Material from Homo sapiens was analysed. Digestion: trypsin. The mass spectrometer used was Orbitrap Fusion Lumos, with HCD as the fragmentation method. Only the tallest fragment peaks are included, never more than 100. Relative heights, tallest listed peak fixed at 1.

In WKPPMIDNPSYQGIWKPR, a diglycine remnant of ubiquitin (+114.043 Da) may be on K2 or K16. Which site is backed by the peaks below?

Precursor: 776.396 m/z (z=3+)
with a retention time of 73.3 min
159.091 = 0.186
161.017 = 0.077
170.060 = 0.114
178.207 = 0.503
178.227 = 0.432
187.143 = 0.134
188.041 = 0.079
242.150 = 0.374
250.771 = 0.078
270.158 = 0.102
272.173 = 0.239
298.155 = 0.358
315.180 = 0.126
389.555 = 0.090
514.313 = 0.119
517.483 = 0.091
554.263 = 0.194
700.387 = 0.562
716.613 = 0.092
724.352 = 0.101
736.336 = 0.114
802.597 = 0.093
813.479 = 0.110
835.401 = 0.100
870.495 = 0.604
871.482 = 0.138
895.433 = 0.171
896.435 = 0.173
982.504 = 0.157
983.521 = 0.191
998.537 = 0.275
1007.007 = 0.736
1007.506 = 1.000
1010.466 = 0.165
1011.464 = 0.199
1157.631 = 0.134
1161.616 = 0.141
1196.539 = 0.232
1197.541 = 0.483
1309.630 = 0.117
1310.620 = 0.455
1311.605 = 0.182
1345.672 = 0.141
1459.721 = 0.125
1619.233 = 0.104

The residue carrying it is K16: WKPPMIDNPSYQGIWK(+114.04)PR. ion(s): y4 at 700.387, y6 at 870.495 and y16^2 at 1007.007 | fits: K16 | does not fit: K2.

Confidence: 0.99
Assigned peaks: {"y2": 272.173, "y3": 514.313, "y4": 700.387, "y5": 813.479, "y6": 870.495, "y7": 998.537, "y8": 1161.616, "y11": 1459.721, "y16^2": 1007.007, "b2": 315.180, "b2-NH3": 298.155, "b11-H2O": 1311.605, "internal PPMID": 554.263, "immonium W": 159.091, "y16^2 isotope": 1007.506}